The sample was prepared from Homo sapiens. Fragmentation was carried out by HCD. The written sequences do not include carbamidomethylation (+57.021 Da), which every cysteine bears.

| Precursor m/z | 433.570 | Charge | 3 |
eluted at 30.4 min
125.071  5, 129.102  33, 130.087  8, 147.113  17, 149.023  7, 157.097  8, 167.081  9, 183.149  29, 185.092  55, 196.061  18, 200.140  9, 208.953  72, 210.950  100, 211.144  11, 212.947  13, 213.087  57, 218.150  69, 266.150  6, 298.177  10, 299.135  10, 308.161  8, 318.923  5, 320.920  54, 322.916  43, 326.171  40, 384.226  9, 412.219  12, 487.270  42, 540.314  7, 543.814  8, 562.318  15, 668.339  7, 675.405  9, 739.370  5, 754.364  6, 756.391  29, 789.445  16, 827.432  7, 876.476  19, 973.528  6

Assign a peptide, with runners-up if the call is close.
1) N(+0.98)PIPSNLKSEAK - 0.99

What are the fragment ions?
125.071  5 unassigned, 129.102  33 y1-H2O, 130.087  8 y1-NH3, 147.113  17 y1, 149.023  7 unassigned, 157.097  8 unassigned, 167.081  9 unassigned, 183.149  29 PI-CO internal, 185.092  55 a2, 196.061  18 b2-NH3, 200.140  9 y2-H2O, 208.953  72 unassigned, 210.950  100 unassigned, 211.144  11 PI internal, 212.947  13 unassigned, 213.087  57 b2, 218.150  69 y2, 266.150  6 unassigned, 298.177  10 a3, 299.135  10 PSN internal, 308.161  8 b3-H2O, 318.923  5 unassigned, 320.920  54 unassigned, 322.916  43 unassigned, 326.171  40 b3, 384.226  9 unassigned, 412.219  12 IPSN internal, 487.270  42 y9++, 540.314  7 PSNLK internal, 543.814  8 y10++, 562.318  15 y5, 668.339  7 unassigned, 675.405  9 y6, 739.370  5 unassigned, 754.364  6 unassigned, 756.391  29 unassigned, 789.445  16 y7, 827.432  7 unassigned, 876.476  19 y8, 973.528  6 y9

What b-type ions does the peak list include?
b2 and b3.